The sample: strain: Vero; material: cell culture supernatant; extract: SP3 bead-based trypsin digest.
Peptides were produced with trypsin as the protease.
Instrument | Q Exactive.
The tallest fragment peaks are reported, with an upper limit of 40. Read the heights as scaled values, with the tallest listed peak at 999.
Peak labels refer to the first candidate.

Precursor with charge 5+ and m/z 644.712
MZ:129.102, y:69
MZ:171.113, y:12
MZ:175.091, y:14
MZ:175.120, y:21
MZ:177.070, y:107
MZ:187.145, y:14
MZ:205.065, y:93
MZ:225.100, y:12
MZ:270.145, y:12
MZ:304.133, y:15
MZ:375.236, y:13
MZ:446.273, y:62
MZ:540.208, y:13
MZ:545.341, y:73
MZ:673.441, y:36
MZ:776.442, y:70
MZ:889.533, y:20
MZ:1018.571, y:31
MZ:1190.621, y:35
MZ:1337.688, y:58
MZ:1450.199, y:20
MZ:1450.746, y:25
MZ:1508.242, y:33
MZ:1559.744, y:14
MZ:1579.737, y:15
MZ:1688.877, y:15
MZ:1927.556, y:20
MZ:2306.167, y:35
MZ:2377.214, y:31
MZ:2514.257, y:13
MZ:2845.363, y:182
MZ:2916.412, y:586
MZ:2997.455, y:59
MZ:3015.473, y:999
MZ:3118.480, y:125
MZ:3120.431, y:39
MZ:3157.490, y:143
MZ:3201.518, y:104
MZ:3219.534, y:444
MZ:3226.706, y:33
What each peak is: 171.11 [internal VA], 175.12 [y(1)], 177.07 [a(2)], 205.07 [b(2)], 225.10 [internal SH], 304.13 [b(3)], 375.24 [y(3)], 446.27 [y(4)], 545.34 [y(5)], 673.44 [y(6)], 776.44 [y(7)], 889.53 [y(8)], 1018.57 [y(9)], 1190.62 [y(11)], 1337.69 [y(12)], 1450.20 [y(27)-NH3++], 1508.24 [y(28)++], 1559.74 [y(29)++], 1688.88 [y(15)], 2306.17 [y(21)], 2377.21 [y(22)], 2514.26 [y(23)], 2845.36 [y(26)], 2916.41 [y(27)], 2997.46 [y(28)-H2O], 3015.47 [y(28)], 3118.48 [y(29)], 3219.53 [precursor]
Plausible peptides:
- TCVADESHAGCEKSLHTLFGDELCKVASLR, near certain
PTMs: none; Calculated mass: 3218.5159 Da; Share of listed intensity explained: 87%; Bond coverage: 18 of 29; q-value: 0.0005; Precursor neutral mass: 3218.524 Da; Stretches of unproven order: D5-S7, G10-L15, H16-L18, G20-D21, S28-L29